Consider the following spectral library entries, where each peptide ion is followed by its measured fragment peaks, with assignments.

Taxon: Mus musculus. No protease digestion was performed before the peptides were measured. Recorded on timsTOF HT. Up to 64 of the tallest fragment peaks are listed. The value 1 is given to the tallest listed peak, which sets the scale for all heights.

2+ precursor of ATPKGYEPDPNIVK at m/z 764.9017
1357.725 -> I=0.025
1170.548 -> I=0.019 [b11]
1131.570 -> I=0.116 [y10]
1075.551 -> I=0.024
1074.541 -> I=0.017 [y9]
1057.475 -> I=0.025
1036.234 -> I=0.027
970.823 -> I=0.020
960.449 -> I=0.161
959.455 -> I=0.085 [b9]
959.435 -> I=0.079
941.430 -> I=0.023 [b9-H2O]
916.425 -> I=0.023
911.959 -> I=0.020
911.496 -> I=0.023 [y8]
885.725 -> I=0.027
838.331 -> I=0.038
814.404 -> I=0.059
787.365 -> I=0.116
783.429 -> I=0.019
782.440 -> I=0.114 [y7]
767.976 -> I=0.018
756.883 -> I=0.028
756.419 -> I=0.018
756.400 -> I=0.614 [precursor-NH3^2]
755.899 -> I=0.544 [precursor-H2O^2]
747.375 -> I=0.128 [b7]
747.355 -> I=0.028
742.888 -> I=0.101
734.377 -> I=0.073
733.427 -> I=0.030
729.396 -> I=0.021
729.385 -> I=0.024 [y13^2]
729.377 -> I=0.021
717.479 -> I=0.025
711.187 -> I=0.023
706.861 -> I=0.034
697.441 -> I=0.021
693.227 -> I=0.019
689.018 -> I=0.033
680.381 -> I=0.022
679.920 -> I=0.021
679.604 -> I=0.024
678.886 -> I=0.056
678.864 -> I=1.000 [y12^2]
669.347 -> I=0.017
633.817 -> I=0.023
630.336 -> I=0.060 [y11^2]
618.330 -> I=0.024 [b6]
604.875 -> I=0.018
586.278 -> I=0.028
585.767 -> I=0.025 [b11^2]
583.976 -> I=0.019
582.022 -> I=0.019
581.539 -> I=0.018
579.347 -> I=0.022
575.287 -> I=0.056 [int. PKGYE]
572.365 -> I=0.033
570.361 -> I=0.492 [y5]
556.783 -> I=0.020
443.218 -> I=0.020
425.257 -> I=0.027
252.134 -> I=0.020 [b3-H2O]
247.180 -> I=0.019
Reliability: 0.99